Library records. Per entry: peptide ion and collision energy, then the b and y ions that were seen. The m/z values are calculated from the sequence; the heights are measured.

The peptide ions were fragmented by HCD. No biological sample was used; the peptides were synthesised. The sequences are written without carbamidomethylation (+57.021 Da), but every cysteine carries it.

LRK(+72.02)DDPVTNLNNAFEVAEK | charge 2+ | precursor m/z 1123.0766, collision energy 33
(700.362, 100) [b5]
(347.193, 28) [y3]
(762.394, 26) [b13^2+]
(585.336, 22) [b4]
(896.484, 20) [b7]
(446.261, 19) [y4]
(147.113, 16) [y1]
(1545.791, 16) [y14]
(722.372, 11) [y6]
(1111.574, 10) [b9]
(1523.781, 10) [b13]
(1338.701, 10) [b11]
(1224.658, 10) [b10]
(575.304, 9) [y5]
(276.155, 9) [y2]
(726.876, 9) [b12^2+]
(1799.892, 7) [b15]
(997.531, 7) [b8]
(612.833, 7) [b10^2+]
(793.409, 6) [y7]
(900.450, 5) [b15^2+]
(1452.744, 5) [b12]
(1670.850, 4) [b14]
(270.192, 4) [b2]
(907.452, 4) [y8]
(1021.495, 4) [y9]
(1349.670, 4) [y12]
(669.854, 4) [b11^2+]
(1248.622, 3) [y11]
(1134.579, 3) [y10]
(556.291, 3) [b9^2+]

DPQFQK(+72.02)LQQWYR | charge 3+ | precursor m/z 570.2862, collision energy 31
(780.379, 100) [y5]
(175.119, 96) [y1]
(652.320, 93) [y4]
(524.262, 62) [y3]
(616.273, 48) [b5]
(816.389, 47) [b6]
(488.214, 45) [b4]
(408.698, 31) [b6^2+]
(338.182, 30) [y2]
(341.146, 14) [b3]
(893.463, 14) [y6]
(929.473, 12) [b7]
(547.293, 9) [y7^2+]
(213.087, 8) [b2]
(1057.531, 8) [b8]
(797.412, 3) [y11^2+]
(1093.579, 2) [y7]
(262.634, 2) [y3^2+]
(529.269, 2) [b8^2+]
(686.338, 1) [b10^2+]
(326.664, 1) [y4^2+]

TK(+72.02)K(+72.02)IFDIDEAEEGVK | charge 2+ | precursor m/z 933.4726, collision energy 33
(502.287, 100) [b3]
(1251.574, 94) [y11]
(302.171, 65) [b2]
(1364.658, 58) [y12]
(1104.505, 38) [y10]
(1564.774, 37) [y13]
(989.479, 27) [y9]
(876.395, 24) [y8]
(432.245, 21) [y4]
(632.325, 21) [y6]
(761.368, 17) [y7]
(147.113, 16) [y1]
(561.288, 15) [y5]
(303.203, 13) [y3]
(615.371, 9) [b4]
(246.181, 3) [y2]

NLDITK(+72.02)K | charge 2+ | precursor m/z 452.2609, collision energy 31
(676.388, 100) [y5]
(448.277, 41) [y3]
(228.134, 32) [b2]
(561.361, 29) [y4]
(347.229, 27) [y2]
(147.113, 19) [y1]
(789.472, 9) [y6]
(343.161, 6) [b3]
(395.239, 2) [y6^2+]
(281.184, 2) [y4^2+]
(338.697, 1) [y5^2+]
(456.245, 1) [b4]